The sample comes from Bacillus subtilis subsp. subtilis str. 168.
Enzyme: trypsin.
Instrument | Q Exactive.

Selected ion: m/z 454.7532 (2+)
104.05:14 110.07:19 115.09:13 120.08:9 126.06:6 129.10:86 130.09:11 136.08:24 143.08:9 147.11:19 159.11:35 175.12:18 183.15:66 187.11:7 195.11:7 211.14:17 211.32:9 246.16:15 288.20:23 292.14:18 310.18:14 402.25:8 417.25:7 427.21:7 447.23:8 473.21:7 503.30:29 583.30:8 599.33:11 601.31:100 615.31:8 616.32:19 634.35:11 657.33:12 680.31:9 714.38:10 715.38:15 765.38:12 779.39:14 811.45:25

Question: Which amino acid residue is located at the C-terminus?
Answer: Lysine, written K.

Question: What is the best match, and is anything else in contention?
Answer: PPIPGHYK (high, 99%)

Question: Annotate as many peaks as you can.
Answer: 147.11 y1, 310.18 y2, 447.23 y3, 601.31 y5, 811.45 y7, 195.11 b2, 599.33 b6, 129.10 y1-18, 130.09 y1-17, 292.14 internal PGH, 110.07 imm. H, 136.08 imm. Y

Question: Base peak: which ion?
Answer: You are looking at y5 at m/z 601.31, which corresponds to the last 5 residues (PGHYK), charge 1+.

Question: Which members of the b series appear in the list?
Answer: b2 and b6.

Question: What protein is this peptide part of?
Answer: Dihydroneopterin aldolase (folB, P28823), residues 102 to 109.

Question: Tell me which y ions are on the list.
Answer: y1, y2, y3, y5 and y7.